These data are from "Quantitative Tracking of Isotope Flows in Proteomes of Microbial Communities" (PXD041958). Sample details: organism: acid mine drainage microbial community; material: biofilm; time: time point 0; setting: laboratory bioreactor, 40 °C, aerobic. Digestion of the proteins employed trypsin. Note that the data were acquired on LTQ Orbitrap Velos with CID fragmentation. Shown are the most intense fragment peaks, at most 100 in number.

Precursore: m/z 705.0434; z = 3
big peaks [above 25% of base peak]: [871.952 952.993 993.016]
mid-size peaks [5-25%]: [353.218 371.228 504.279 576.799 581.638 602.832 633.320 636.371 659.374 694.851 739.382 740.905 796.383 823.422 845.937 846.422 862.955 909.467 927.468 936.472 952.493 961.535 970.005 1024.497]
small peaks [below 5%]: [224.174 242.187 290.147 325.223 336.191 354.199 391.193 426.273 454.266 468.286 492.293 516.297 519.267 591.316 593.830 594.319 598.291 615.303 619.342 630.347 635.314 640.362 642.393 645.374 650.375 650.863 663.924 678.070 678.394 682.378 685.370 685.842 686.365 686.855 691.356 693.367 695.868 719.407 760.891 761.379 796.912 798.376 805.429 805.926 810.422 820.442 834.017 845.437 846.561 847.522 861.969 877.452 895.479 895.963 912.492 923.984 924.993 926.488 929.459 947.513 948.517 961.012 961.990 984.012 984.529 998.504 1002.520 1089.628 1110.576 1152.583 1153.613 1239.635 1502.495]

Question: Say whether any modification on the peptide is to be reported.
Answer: None to report.

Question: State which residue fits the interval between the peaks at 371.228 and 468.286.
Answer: The step is 97.058; proline (P) has residue mass 97.053 and matches it.

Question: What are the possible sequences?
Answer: KLEPPAPLDKDLYELTDR
Confidence: confident
Runners-up: -

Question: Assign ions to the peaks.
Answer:
m/z 224.174: b2-18
m/z 242.187: b2
m/z 290.147: y2
m/z 353.218: b3-18
m/z 354.199: b3-17
m/z 371.228: b3
m/z 391.193: y3
m/z 454.266: internal-PLDK
m/z 468.286: b4
m/z 504.279: y4
m/z 576.799: y9(2+)
m/z 581.638: y15(3+)
m/z 591.316: internal-PPAPLD
m/z 593.830: b11-18(2+)
m/z 594.319: b11-17(2+)
m/z 602.832: b11(2+)
m/z 615.303: y5-18
m/z 619.342: b6-17
m/z 633.320: y5
m/z 636.371: b6
m/z 650.375: b12-18(2+)
m/z 650.863: b12-17(2+)
m/z 659.374: b12(2+)
m/z 682.378: internal-PLDKDL
m/z 739.382: y12(2+)
m/z 740.905: b13(2+)
m/z 796.383: y6
m/z 796.912: b14-17(2+)
m/z 805.429: b14(2+)
m/z 805.926: b14(2+) isotope
m/z 823.422: y14(2+)
m/z 861.969: b15(2+)
m/z 871.952: y15(2+)
m/z 909.467: y7
m/z 912.492: b16(2+)
m/z 927.468: y16-18(2+)
m/z 936.472: y16(2+)
m/z 961.535: b9
m/z 970.005: b17(2+)
m/z 984.012: y17-18(2+)
m/z 993.016: y17(2+)
m/z 1024.497: y8
m/z 1089.628: b10
m/z 1152.583: y9